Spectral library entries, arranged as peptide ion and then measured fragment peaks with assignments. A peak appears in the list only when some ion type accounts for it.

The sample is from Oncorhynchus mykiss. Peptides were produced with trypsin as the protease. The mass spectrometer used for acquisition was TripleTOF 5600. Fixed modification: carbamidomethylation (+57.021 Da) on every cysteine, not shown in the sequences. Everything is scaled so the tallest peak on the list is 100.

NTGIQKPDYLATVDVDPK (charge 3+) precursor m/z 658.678
216.098 <28.9%> <b2>
244.166 <100.0%> <y2>
386.203 <10.6%> <b4>
514.263 <17.6%> <b5>
573.286 <17.6%> <y5>
773.398 <53.2%> <y7>
844.441 <60.6%> <y8>
Confidence: very strong, 99%

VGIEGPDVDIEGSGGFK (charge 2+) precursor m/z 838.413
243.133 <7.5%> <internal IE>
270.110 <12.5%> <internal GPD>
328.186 <15.8%> <internal VDI>
408.219 <17.3%> <y4>
427.185 <27.3%> <internal PDVD>
495.257 <10.0%> <y5>
552.284 <49.8%> <y6>
610.784 <15.0%> <y12²⁺>
663.308 <12.5%> <y7-H2O>
681.320 <45.0%> <y7>
794.412 <35.0%> <y8>
909.426 <65.2%> <y9>
1008.518 <20.7%> <y10>
1123.524 <7.5%> <y11>
1220.581 <95.0%> <y12>
1277.599 <100.0%> <y13>
1388.622 <16.3%> <y14-H2O>
1406.646 <32.4%> <y14>
Confidence: very strong, 99%

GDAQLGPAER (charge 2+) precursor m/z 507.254
216.100 <2.2%> <a3>
226.084 <1.3%> <b3-H2O>
244.094 <4.5%> <b3>
304.165 <1.8%> <y2>
315.129 <1.8%> <internal DAQ>
354.142 <3.1%> <b4-H2O>
372.154 <6.7%> <b4>
375.202 <2.2%> <y3>
376.704 <3.1%> <y7-H2O²⁺>
455.224 <4.4%> <y4-NH3>
468.204 <3.6%> <b5-NH3>
472.251 <33.8%> <y4>
485.231 <7.5%> <b5>
512.241 <3.9%> <y5-NH3>
529.270 <100.0%> <y5>
542.251 <3.3%> <b6>
642.348 <60.1%> <y6>
752.396 <1.3%> <y7-H2O>
753.385 <10.6%> <y7-NH3>
770.423 <7.7%> <y7>
841.460 <4.4%> <y8>
Confidence: very strong, 99%

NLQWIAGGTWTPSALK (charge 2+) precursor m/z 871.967
200.141 <24.3%> <a2>
228.134 <16.7%> <b2>
260.195 <4.3%> <y2>
272.174 <8.1%> <internal WI-CO>
287.148 <9.1%> <internal QW-CO>
300.171 <5.2%> <internal WI>
315.144 <9.6%> <internal QW>
331.238 <6.8%> <y3>
356.191 <62.6%> <b3>
369.211 <11.5%> <internal PSAL>
418.273 <5.2%> <y4>
428.229 <9.6%> <internal LQW>
497.312 <6.6%> <y5-H2O>
515.318 <100.0%> <y5>
524.270 <5.2%> <b4-H2O>
525.245 <10.5%> <b4-NH3>
542.273 <22.3%> <b4>
616.369 <22.4%> <y6>
627.360 <4.8%> <a5>
638.326 <8.6%> <b5-NH3>
655.367 <6.3%> <b5>
709.367 <5.7%> <b6-NH3>
802.438 <12.4%> <y7>
903.490 <7.2%> <y8>
960.507 <15.3%> <y9>
1017.539 <41.1%> <y10>
1070.560 <6.7%> <y11-H2O>
1088.569 <92.1%> <y11>
1201.658 <33.8%> <y12>
1387.744 <33.1%> <y13>
Confidence: very strong, 99%